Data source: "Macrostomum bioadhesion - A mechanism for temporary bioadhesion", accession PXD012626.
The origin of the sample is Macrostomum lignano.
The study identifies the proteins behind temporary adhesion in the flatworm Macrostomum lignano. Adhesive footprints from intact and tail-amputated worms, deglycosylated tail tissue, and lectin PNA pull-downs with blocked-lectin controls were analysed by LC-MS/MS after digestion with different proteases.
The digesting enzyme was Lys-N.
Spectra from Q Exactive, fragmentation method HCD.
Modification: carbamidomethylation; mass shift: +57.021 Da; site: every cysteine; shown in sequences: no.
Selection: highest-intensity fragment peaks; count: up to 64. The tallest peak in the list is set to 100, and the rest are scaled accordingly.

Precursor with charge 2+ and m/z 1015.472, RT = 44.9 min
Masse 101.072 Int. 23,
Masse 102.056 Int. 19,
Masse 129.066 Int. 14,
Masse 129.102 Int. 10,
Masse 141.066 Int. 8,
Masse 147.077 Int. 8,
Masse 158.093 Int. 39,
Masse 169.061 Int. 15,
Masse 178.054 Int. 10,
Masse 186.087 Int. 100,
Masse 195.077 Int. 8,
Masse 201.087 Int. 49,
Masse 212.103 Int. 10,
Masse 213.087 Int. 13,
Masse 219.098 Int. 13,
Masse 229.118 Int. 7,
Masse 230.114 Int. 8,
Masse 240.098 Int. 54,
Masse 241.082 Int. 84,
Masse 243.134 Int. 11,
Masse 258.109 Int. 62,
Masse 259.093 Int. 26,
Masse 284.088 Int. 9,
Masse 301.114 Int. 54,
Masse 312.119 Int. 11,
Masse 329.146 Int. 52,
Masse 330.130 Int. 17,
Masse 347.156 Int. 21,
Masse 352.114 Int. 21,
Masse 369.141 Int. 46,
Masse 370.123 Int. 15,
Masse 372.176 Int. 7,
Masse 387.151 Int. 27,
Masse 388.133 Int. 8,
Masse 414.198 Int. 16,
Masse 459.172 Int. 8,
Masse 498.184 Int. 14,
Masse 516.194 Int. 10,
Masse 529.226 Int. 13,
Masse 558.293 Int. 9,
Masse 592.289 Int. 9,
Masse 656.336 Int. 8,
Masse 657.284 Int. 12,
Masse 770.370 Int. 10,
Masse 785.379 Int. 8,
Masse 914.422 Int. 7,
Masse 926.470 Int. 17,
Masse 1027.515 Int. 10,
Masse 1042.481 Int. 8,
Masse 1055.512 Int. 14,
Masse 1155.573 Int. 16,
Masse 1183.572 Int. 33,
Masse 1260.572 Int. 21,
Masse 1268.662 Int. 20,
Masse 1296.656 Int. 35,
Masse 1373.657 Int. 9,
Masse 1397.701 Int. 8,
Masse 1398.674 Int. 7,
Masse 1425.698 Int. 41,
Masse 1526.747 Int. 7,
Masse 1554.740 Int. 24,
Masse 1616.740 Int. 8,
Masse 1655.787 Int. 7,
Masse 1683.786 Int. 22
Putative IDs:
1. NADLDQLREQLEEEQEA (confidence 0.50)
2. NADLDQIREQLEEEQEA (confidence 0.50)
These differ only by I and L, which have the same mass.
Interpreted peaks, assuming the first:
* 219.098 = y(2) +EA
* 347.156 = y(3) +Q
* 1260.572 = y(10)
* 1373.657 = y(11) +L
* 1616.740 = y(13) +DQ
* 186.087 = b(2) +NA
* 301.114 = b(3) +D
* 414.198 = b(4) +L
* 529.226 = b(5) +D
* 657.284 = b(6) +Q
* 770.370 = b(7) +L
* 926.470 = b(8) +R
* 1055.512 = b(9) +E
* 1183.572 = b(10) +Q
* 592.289 = b(10)++
* 1296.656 = b(11) +L
* 1425.698 = b(12) +E
* 1554.740 = b(13) +E
* 1683.786 = b(14) +E
* 201.087 = y(2)-H2O
* 329.146 = y(3)-H2O
* 330.130 = y(3)-NH3
* 459.172 = y(4)-NH3
* 914.422 = y(15)-NH3++
* 169.061 = b(2)-NH3
* 284.088 = b(3)-NH3
* 158.093 = a(2)
* 1027.515 = a(9)
* 1155.573 = a(10)
* 1268.662 = a(11)
* 1397.701 = a(12)
* 1526.747 = a(13)
* 1655.787 = a(14)
* 229.118 = internal DL
* 230.114 = internal EQ-CO
* 240.098 = internal EQ-H2O
* 241.082 = internal EE-H2O
* 243.134 = internal LE
* 258.109 = internal EQ
* 259.093 = internal EE
* 369.141 = internal EEQ-H2O
* 370.123 = internal EEE-H2O
* 372.176 = internal LEE
* 387.151 = internal EEQ
* 388.133 = internal EEE
* 516.194 = internal EEEQ
* 101.072 = imm(Q)
* 102.056 = imm(E)